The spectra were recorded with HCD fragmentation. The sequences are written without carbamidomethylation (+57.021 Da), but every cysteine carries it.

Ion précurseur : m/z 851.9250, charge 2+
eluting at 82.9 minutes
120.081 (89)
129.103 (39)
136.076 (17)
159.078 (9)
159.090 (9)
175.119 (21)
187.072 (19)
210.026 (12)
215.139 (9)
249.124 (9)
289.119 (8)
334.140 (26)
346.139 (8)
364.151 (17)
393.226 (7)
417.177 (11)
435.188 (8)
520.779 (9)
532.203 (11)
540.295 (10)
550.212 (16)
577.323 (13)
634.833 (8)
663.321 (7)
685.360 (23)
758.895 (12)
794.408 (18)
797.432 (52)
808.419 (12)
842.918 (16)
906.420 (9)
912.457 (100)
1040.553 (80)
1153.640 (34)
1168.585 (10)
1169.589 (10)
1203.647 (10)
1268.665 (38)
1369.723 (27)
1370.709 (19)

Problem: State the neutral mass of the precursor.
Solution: That works out to 1701.835 Da: (m/z − 1.00728) × 2.

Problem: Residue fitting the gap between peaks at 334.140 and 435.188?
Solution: It works out to 101.048, which fits threonine (T) (residue mass 101.048).

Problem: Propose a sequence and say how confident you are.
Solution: {"DAFTDLKN(+0.98)GSLFAFR": "99%"}

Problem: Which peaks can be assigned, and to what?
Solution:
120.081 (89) immonium F
129.103 (39) ?
136.076 (17) ?
159.078 (9) a2
159.090 (9) ?
175.119 (21) y1
187.072 (19) b2
210.026 (12) ?
215.139 (9) ?
249.124 (9) FT internal
289.119 (8) ?
334.140 (26) b3
346.139 (8) FTD-18 internal
364.151 (17) FTD internal
393.226 (7) y3
417.177 (11) b4-18
435.188 (8) b4
520.779 (9) y9(2+)
532.203 (11) b5-18
540.295 (10) y4
550.212 (16) b5
577.323 (13) y10(2+)
634.833 (8) y11(2+)
663.321 (7) ?
685.360 (23) y12(2+)
758.895 (12) y13(2+)
794.408 (18) y14(2+)
797.432 (52) y7
808.419 (12) ?
842.918 (16) parent-18(2+)
906.420 (9) b8
912.457 (100) y8
1040.553 (80) y9
1153.640 (34) y10
1168.585 (10) ?
1169.589 (10) ?
1203.647 (10) ?
1268.665 (38) y11
1369.723 (27) y12
1370.709 (19) ?

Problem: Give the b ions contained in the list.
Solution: b2, b3, b4, b5 and b8.

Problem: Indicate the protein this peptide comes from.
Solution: Vitronectin (VTN, P04004), residues 162 to 176.

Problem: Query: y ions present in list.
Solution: y1, y3, y4, y7, y8, y9, y10, y11, y12, y13 and y14.